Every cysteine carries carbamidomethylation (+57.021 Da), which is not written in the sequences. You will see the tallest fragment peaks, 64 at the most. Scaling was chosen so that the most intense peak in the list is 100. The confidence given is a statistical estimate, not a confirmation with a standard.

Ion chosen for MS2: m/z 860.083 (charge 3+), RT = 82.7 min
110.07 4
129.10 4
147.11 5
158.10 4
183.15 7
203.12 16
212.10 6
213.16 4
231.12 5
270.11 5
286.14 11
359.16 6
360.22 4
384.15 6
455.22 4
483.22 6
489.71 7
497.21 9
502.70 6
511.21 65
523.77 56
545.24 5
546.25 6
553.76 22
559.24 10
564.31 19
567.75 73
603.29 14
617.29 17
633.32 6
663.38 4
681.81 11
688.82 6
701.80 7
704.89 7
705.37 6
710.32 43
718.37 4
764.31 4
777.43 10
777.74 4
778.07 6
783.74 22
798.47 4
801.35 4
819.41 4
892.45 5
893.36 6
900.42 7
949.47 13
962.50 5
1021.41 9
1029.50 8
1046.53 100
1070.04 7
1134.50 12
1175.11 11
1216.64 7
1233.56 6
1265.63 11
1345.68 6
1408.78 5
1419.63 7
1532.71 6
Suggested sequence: [Carbamyl]-SVEMHHEQLVEGLPGDNVGFNVK (fairly confident)
Formula: C111H172N32O37S | Monoisotopic mass: 2577.2282 Da | Intensity explained: 72% | Backbone bonds with an ion: 16 of 22 | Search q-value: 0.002 | Precursor neutral mass: 2577.227 Da | Order not shown by the fragments: S1-E3, M4-H6, G19-F20, N21-V22
Interpreted peaks:
110.07 4 immonium H
129.10 4 y1-H2O
147.11 5 y1
158.10 4 unknown
183.15 7 unknown
203.12 16 unknown
212.10 6 b2-H2O
213.16 4 int. LV
231.12 5 unknown
270.11 5 int. PGD
286.14 11 int. VEG
359.16 6 b3
360.22 4 y3
384.15 6 int. PGDN
455.22 4 unknown
483.22 6 int. PGDNV
489.71 7 unknown
497.21 9 unknown
502.70 6 b8-NH3++
511.21 65 b8++
523.77 56 y10++
545.24 5 unknown
546.25 6 unknown
553.76 22 unknown
559.24 10 b9-NH3++
564.31 19 y5
567.75 73 b9++
603.29 14 unknown
617.29 17 b10++
633.32 6 unknown
663.38 4 y6
681.81 11 b11++
688.82 6 unknown
701.80 7 b12-NH3++
704.89 7 unknown
705.37 6 unknown
710.32 43 b12++
718.37 4 unknown
764.31 4 b6
777.43 10 y7
777.74 4 unknown
778.07 6 unknown
783.74 22 unknown
798.47 4 unknown
801.35 4 unknown
819.41 4 unknown
892.45 5 y8
893.36 6 b7
900.42 7 unknown
949.47 13 y9
962.50 5 unknown
1021.41 9 b8
1029.50 8 y10-NH3
1046.53 100 y10
1070.04 7 unknown
1134.50 12 b9
1175.11 11 unknown
1216.64 7 y12
1233.56 6 b10
1265.63 11 unknown
1345.68 6 y13
1408.78 5 unknown
1419.63 7 b12
1532.71 6 b13

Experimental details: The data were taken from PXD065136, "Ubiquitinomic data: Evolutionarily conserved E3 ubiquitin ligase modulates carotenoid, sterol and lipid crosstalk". Source species: Phaffia rhodozyma. Experimental condition: strain: CBS 6938; material: cells; time: 12 h culture; extract: K-ε-GG ubiquitin remnant peptide enrichment. Enzyme: trypsin. Peptides were fragmented with HCD and the spectra were recorded on Q Exactive HF-X.